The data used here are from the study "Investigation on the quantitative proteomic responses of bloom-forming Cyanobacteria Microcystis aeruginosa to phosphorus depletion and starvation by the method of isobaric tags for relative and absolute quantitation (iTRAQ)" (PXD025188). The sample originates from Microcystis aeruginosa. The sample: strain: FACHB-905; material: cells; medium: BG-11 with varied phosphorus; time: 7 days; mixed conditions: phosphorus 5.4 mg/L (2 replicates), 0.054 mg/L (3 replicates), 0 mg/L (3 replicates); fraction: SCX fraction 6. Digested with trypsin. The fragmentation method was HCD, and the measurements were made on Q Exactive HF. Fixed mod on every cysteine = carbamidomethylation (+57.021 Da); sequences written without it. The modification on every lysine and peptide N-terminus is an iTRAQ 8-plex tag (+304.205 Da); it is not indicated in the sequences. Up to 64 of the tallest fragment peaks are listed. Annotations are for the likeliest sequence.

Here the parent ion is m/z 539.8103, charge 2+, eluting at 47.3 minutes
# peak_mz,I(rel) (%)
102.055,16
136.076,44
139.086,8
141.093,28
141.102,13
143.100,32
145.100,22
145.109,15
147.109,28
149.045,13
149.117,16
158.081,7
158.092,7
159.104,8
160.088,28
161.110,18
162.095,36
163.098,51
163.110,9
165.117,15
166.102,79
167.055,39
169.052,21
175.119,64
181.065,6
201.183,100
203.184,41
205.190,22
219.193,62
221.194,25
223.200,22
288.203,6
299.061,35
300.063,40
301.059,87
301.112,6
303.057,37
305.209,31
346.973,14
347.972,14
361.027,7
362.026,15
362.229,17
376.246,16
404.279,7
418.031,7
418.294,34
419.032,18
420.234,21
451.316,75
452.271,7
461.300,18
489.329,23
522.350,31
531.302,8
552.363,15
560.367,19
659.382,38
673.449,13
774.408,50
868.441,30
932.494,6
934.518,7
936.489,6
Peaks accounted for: no assignments
Plausible peptides: no peptide assigned
Precursor neutral mass: 1077.606 Da